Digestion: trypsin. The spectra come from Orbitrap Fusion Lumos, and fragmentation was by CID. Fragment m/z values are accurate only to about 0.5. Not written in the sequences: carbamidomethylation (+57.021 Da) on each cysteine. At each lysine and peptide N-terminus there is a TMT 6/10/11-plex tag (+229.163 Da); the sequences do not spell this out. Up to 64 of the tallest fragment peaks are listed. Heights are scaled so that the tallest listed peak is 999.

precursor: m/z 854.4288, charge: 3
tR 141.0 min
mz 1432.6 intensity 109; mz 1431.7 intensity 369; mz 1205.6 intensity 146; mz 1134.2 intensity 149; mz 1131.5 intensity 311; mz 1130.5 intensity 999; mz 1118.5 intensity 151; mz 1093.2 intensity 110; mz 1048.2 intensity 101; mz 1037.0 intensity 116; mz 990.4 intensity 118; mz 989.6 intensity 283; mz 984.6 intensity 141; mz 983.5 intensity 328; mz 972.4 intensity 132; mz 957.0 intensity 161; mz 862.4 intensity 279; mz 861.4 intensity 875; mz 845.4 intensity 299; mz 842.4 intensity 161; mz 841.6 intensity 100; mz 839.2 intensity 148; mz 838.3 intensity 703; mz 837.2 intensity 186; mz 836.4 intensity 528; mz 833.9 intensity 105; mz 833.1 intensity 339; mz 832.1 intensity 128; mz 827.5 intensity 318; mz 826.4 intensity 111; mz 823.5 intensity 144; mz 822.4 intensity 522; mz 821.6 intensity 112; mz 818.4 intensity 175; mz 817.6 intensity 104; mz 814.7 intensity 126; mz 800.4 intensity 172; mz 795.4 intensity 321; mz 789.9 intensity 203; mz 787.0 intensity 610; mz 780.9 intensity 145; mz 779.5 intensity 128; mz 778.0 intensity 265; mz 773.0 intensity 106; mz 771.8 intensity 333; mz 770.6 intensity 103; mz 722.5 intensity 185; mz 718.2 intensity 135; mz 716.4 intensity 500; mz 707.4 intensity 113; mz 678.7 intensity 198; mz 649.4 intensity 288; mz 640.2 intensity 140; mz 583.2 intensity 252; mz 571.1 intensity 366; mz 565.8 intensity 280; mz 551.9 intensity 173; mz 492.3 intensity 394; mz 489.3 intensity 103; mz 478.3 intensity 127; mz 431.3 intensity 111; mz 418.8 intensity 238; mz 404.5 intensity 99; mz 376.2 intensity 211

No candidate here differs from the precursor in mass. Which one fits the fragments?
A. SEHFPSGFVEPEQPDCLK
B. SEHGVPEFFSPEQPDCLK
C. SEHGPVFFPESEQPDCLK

Best fit: C
b and y ions matched in the spectrum: 15 for A, 16 for B and 25 for C.

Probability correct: 99%
Peak annotations: 376.2 y1 +K, 489.3 y2 +L, 649.4 y3 +C, 861.4 y5 +PD, 431.3 y5++, 989.6 y6 +Q, 1118.5 y7 +E, 1205.6 y8 +S, 1431.7 y10 +PE, 716.4 y10++, 789.9 y11++ +F, 583.2 b3 +SEH, 640.2 b4 +G, 836.4 b6 +PV, 418.8 b6++, 983.5 b7 +F, 492.3 b7++, 1130.5 b8 +F, 565.8 b8++, 678.7 b10++ +PE, 722.5 b11++ +S, 787.0 b12++ +E, 957.0 b15++ +QPD, 1037.0 b16++ +C, 972.4 y6-NH3, 707.4 y10-H2O++, 780.9 y11-H2O++, 818.4 b6-H2O, 778.0 b12-H2O++, 862.4 y5 M+1, 984.6 b7 M+1, 990.4 y6 M+1, 1131.5 b8 M+1, 1432.6 y10 M+1